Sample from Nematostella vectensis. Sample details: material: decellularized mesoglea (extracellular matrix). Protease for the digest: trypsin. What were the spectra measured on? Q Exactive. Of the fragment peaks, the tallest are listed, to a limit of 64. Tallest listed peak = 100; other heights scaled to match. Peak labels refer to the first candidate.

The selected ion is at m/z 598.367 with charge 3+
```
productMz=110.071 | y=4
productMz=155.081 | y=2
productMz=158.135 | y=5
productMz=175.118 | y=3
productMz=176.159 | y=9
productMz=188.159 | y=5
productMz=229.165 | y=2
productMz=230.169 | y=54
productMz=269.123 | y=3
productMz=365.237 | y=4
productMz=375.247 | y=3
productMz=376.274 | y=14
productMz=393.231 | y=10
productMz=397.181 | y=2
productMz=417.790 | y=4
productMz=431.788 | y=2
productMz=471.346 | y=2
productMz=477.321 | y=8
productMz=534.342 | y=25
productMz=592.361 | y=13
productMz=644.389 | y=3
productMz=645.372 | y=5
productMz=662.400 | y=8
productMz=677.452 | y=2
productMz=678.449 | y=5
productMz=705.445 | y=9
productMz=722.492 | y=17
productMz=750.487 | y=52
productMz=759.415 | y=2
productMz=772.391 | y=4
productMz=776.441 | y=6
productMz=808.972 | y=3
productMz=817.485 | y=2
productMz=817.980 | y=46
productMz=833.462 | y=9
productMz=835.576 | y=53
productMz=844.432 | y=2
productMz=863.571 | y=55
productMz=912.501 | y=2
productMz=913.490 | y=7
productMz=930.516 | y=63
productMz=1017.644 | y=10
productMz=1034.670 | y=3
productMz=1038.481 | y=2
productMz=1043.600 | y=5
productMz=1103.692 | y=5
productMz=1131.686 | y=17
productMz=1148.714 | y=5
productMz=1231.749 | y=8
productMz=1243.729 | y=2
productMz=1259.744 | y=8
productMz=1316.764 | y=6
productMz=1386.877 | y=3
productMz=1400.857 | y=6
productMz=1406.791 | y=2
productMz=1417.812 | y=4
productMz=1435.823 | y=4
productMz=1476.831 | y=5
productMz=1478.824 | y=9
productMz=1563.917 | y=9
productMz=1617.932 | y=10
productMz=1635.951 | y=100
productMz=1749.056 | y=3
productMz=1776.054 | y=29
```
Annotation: 930.52: y7, 863.57: b3, 230.17: tag ion, 835.58: a3, 750.49: b2, 534.34: y3, 722.49: a2, 1131.69: b6, 376.27: y1, 592.36: precursor-H2O+++, 1017.64: b5, 393.23: b1, 833.46: y6, 1259.74: b7, 477.32: y2, 1231.75: a7, 662.40: y4, 913.49: y7-NH3, 1400.86: y9, 1316.76: b8, 776.44: y5, 1103.69: a6, 645.37: y4-NH3, 1043.60: y8, 365.24: a1, 1417.81: b9, 269.12: PGN internal, 644.39: y4-H2O, 471.35: K[+229.1629]I internal, 397.18: PGNQ internal, 912.50: y7-H2O, 155.08: PG internal, 759.42: y5-NH3
Match: [+229.1629]-YK[+229.1629]IPGNQGTK[+229.1629], 99%
Formula: C73[13C]12H140N17[15N]3O21 | Explained intensity: 62% | Precursor neutral mass: 1792.079 Da